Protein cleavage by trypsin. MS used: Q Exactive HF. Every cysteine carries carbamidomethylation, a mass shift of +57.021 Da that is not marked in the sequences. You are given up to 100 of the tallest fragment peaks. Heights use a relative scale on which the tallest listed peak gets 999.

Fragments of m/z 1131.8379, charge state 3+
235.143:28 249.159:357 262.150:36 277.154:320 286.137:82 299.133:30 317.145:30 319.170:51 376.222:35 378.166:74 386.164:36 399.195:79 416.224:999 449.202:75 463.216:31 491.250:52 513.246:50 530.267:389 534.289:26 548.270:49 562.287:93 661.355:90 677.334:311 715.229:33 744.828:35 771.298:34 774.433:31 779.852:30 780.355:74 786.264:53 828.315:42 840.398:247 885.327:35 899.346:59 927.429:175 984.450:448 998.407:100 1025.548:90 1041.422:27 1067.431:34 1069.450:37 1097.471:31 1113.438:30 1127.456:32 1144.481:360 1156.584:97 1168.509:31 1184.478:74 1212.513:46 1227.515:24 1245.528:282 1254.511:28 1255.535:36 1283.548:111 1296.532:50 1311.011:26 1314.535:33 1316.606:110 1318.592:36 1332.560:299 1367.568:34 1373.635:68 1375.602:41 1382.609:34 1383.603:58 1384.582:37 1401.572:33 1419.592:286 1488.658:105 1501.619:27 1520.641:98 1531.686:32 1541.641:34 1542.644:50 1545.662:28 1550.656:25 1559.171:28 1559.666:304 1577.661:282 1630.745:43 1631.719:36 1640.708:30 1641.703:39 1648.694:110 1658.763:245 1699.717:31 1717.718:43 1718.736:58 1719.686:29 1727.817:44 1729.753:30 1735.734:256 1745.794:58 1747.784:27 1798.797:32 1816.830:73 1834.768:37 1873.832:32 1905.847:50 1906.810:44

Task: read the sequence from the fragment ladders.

The neutral mass of the precursor (m/z 1131.8379, 3+) is 3392.492 Da.

y series, read from the C-terminus, starting from water plus a proton (19.018):
y2 262.150: +243.132 = a gap that may be D + K, or R + S (this step gives no order)
y3 319.170: +57.020 = G
y4 416.224: +97.054 = P
y5 530.267: +114.043 = N
y6 677.334: +147.067 = F
y7 840.398: +163.064 = Y
y8 927.429: +87.031 = S
y9 984.450: +57.021 = G
y10 1144.481: +160.031 = C(+57.02)
y11 1245.528: +101.047 = T
y12 1332.560: +87.032 = S
y13 1419.592: +87.032 = S
y14 1520.641: +101.049 = T
y15 1577.661: +57.020 = G
y16 1648.694: +71.033 = A
y17 1735.734: +87.040 = S
y19 1905.847: +170.113 = a gap that may be A + V, or G + L/I (this step gives no order)
The last y ion falls 1487.65 short of MH+, which corresponds to an unread stretch

b ladder as read from the N-terminus, with a proton (1.007) as the base:
b2 277.154: +276.147 = a gap that may be L/I + Y (this step gives no order)
b3 376.222: +99.068 = V
b4 491.250: +115.028 = D
b5 562.287: +71.037 = A
b6 661.355: +99.068 = V
b7 774.433: +113.078 = L/I
b9 1025.548: +251.115 = a gap that may be H + N (this step gives no order)
b10 1156.584: +131.036 = M
b11 1316.606: +160.022 = C(+57.02)
b12 1373.635: +57.029 = G
b13 1488.658: +115.023 = tentatively D
b15 1658.763: +170.105 = a gap that may be A + V, or G + L/I (this step gives no order)
b16 1745.794: +87.031 = S
b17 1816.830: +71.036 = A

That gives {276.147}VDAVL{251.115}MCG{115.023}{170.105}SAGTSSTCGSYFNPG{243.132}; these steps do not settle the rest. I and L are not distinguished.

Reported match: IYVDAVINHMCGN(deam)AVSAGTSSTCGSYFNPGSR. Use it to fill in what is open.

The gap of 276.147 is IY, calculated 276.147.
The gap of 251.115 is NH, calculated 251.102.
The gap of 115.023 is N(deam), calculated 115.027.
The gap of 170.105 is AV, calculated 170.106.
The gap of 243.132 is SR, calculated 243.133.
Total: 3392.486 Da calculated, 3392.492 Da from the precursor.

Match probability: 98%
Assigned peaks:
262.15 → y2+
319.17 → y3+
416.22 → y4+
530.27 → y5+
677.33 → y6+
840.40 → y7+
927.43 → y8+
984.45 → y9+
1144.48 → y10+
1245.53 → y11+
1332.56 → y12+
1419.59 → y13+
1520.64 → y14+
1577.66 → y15+
1648.69 → y16+
1735.73 → y17+
1905.85 → y19+
1559.17 → y30++
1640.71 → y31++
277.15 → b2+
376.22 → b3+
491.25 → b4+
562.29 → b5+
661.36 → b6+
774.43 → b7+
1025.55 → b9+
1156.58 → b10+
1316.61 → b11+
1373.64 → b12+
1488.66 → b13+
744.83 → b13++
780.36 → b14++
1658.76 → b15+
1745.79 → b16+
1816.83 → b17+
399.20 → y4-NH3+
513.25 → y5-NH3+
1127.46 → y10-NH3+
1227.52 → y11-H2O+
1401.57 → y13-H2O+
1717.72 → y17-H2O+
1550.66 → y30-NH3++
249.16 → a2+
534.29 → a5+
286.14 → int(VDA)
317.15 → int(SAGT)
378.17 → int(YVD)
449.20 → int(YVDA)
1718.74 → y17-H2O+ 13C